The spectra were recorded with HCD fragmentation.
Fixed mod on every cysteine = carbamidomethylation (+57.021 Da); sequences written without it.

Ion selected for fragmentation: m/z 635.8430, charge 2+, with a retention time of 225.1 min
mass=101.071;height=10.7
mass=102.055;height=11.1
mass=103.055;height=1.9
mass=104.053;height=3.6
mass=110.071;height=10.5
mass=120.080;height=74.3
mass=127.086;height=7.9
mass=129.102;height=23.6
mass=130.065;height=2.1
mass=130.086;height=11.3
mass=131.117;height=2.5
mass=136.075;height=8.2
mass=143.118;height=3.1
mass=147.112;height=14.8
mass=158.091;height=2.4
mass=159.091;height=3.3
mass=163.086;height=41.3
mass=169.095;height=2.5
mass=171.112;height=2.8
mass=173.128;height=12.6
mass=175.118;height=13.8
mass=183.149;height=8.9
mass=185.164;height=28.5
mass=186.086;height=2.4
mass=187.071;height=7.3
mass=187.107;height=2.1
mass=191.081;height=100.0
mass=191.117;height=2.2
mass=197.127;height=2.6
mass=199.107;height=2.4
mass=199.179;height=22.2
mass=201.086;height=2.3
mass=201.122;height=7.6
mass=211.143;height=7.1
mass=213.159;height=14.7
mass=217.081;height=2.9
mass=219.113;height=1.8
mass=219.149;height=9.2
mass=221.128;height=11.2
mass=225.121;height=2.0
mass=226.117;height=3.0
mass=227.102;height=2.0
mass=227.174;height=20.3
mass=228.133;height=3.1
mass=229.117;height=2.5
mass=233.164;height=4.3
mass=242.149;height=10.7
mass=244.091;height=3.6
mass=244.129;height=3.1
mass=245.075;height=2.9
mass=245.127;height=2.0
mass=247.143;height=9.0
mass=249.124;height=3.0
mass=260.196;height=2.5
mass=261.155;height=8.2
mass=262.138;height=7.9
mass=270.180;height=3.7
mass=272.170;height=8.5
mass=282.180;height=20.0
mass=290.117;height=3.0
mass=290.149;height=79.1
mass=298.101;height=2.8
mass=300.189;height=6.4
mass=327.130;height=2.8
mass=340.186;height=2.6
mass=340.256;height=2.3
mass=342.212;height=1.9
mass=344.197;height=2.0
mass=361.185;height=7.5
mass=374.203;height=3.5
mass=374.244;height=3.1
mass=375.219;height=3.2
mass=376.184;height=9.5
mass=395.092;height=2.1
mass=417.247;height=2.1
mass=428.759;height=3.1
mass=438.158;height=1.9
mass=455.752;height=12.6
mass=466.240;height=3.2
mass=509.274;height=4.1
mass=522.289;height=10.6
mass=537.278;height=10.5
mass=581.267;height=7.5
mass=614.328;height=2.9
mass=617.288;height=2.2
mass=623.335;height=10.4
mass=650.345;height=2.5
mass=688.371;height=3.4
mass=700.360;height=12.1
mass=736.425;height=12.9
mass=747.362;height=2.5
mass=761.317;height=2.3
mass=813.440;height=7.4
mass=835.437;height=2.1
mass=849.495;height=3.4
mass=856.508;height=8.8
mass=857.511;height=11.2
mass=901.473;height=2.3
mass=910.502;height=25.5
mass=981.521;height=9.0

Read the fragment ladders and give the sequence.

Precursor m/z = 635.8430, charge = 2+, neutral mass = 1269.671 Da.

The y series goes from the C-terminus, and its starting value is water plus a proton (19.018):
y1 147.112: +128.094 = K
y2 261.155: +114.043 = N
y3 374.244: +113.089 = L/I
y5 700.360: +326.116 = possibly Y + Y
y6 813.440: +113.080 = L/I
y7 910.502: +97.062 = P
y8 981.521: +71.019 = A
Step from the final y ion to the whole peptide (MH+): 289.16 = a gap that this step does not resolve

Series: b; read from: N-terminus; start: a proton (1.007):
b1 191.081: +190.074 = F with the terminal +43.01
b2 290.149: +99.068 = V
b3 361.185: +71.036 = A

Together the steps give [Carbamyl]-FVAPL<gap 326.116>LNK, with each open stretch written as its mass. Read L as L or I.

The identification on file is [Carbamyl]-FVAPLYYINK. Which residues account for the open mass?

326.116 = YY (calculated 326.127)
Calculated mass 1269.676 Da; observed 1269.671 Da.

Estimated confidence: 99%
Matched peaks: y1 (147.112); y2 (261.155); y3 (374.244); y5 (700.360); y6 (813.440); y7 (910.502); y7^2+ (455.752); y8 (981.521); b1 (191.081); b2 (290.149); b3 (361.185); y1-H2O (129.102); y1-NH3 (130.086); y2-NH3 (244.129); a1 (163.086); internal VA-CO (143.118); internal AP (169.095); internal VA (171.112); internal PL-CO (183.149); internal PL (211.143); internal IN (228.133); internal APL (282.180); internal YY (327.130); internal PLY (374.203); Imm-F (120.080); Imm-Y (136.075)